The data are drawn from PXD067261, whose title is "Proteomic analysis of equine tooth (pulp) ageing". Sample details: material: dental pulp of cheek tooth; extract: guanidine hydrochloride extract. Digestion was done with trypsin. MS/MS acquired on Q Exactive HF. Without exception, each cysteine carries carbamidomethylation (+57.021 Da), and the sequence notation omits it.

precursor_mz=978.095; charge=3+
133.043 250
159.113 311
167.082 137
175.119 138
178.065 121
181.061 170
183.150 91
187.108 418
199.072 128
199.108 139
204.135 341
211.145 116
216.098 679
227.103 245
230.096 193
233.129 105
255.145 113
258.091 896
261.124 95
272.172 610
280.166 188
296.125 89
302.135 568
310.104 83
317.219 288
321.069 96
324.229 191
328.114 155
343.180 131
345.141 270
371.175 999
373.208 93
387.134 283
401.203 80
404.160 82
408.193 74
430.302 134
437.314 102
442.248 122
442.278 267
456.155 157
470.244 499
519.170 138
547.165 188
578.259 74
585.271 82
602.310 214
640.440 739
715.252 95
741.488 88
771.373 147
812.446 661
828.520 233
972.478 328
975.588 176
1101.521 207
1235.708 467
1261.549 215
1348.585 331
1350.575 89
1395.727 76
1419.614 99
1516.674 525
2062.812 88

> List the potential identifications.
SVDVPCIVPECCPASCECPLCGLPR
Reliability: very high
Other possibilities: none close

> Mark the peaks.
ion	m/z
int PCI	371.18
y7	812.45
y2	272.17
b3	302.14
y13	1516.67
int VPCI	470.24
b2	187.11
y11	1348.59
y8	972.48
a2	159.11
int PEC	387.13
y4	442.28
immonium C(cam)	133.04
y10	1261.55
y5	602.31
y9	1101.52
int PECC	547.17
b7	771.37
y1	175.12
y2-NH3	255.15
y12	1419.61
int PECCPA	715.25
a4	373.21
b4	401.20

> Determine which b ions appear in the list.
b2, b3, b4 and b7.